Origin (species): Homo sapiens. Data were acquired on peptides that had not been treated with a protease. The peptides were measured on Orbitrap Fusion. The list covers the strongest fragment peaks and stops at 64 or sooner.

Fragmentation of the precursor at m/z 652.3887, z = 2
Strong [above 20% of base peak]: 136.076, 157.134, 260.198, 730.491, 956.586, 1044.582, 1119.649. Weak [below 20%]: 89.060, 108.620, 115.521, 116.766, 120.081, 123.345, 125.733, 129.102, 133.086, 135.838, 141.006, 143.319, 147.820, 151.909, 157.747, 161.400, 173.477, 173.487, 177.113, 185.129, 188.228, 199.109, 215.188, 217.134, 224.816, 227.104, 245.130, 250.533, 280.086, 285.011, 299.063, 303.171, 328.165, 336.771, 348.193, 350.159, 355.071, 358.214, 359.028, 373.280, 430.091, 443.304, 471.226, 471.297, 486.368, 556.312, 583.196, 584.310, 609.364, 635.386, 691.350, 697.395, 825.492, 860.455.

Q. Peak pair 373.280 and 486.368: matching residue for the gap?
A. The step is 113.088; leucine or isoleucine (L/I) has residue mass 113.084 and matches it.

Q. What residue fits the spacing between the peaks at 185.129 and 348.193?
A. Delta = 163.064; match: tyrosine (Y) (residue mass 163.063).

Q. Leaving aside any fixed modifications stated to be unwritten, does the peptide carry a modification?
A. Negative.

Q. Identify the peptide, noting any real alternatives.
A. AIYPEPFLIKL (confidence 0.99)

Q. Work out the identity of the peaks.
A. {"120.081": "Imm-F", "136.076": "Imm-Y", "157.134": "a2", "185.129": "b2", "199.109": "PE-CO internal", "217.134": "PF-CO internal", "227.104": "PE internal", "245.130": "PF internal", "260.198": "y2", "348.193": "b3", "358.214": "PFL internal", "373.280": "y3", "471.226": "PEPF internal", "471.297": "PFLI internal", "486.368": "y4", "584.310": "PEPFL internal", "697.395": "PEPFLI internal", "730.491": "y6", "956.586": "y8", "1044.582": "b9", "1119.649": "y9"}

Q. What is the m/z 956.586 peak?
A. Peak at m/z 956.586, assigned y8: the last 8 residues (PEPFLIKL), charge 1+.

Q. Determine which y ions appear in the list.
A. y2, y3, y4, y6, y8 and y9.

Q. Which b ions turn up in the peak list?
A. b2, b3 and b9.

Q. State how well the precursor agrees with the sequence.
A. The deviation from the calculated m/z of 652.3867 is +3.1 ppm.